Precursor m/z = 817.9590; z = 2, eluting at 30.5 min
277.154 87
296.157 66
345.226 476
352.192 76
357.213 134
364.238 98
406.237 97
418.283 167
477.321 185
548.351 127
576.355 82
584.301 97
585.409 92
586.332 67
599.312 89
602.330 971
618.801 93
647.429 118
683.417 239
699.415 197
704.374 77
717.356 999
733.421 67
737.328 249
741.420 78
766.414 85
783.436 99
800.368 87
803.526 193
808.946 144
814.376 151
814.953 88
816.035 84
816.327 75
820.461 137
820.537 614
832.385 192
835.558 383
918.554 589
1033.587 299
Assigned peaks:
mz,ion
717.36,y6
602.33,y5
918.55,b8
345.23,y3
1033.59,b9
803.53,b7
832.39,y7
477.32,b4
814.38,y7-H2O
808.95,precursor-H2O²⁺
548.35,b5
647.43,b6
364.24,b3
Plausible peptides:
1) HLLLAVRN[Deamidated]DQELGR: very strong, 99%
PTMs: deamidation on N8
Calculated mass: 1633.8900 Da
Share of listed intensity explained: 55%
Bond coverage: 8 of 13
Precursor neutral mass: 1633.903 Da

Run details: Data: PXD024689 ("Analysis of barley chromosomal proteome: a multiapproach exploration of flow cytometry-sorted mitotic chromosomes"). The sample is from Hordeum vulgare. Experimental condition: strain: Morex. Digested with trypsin. Spectra from maXis.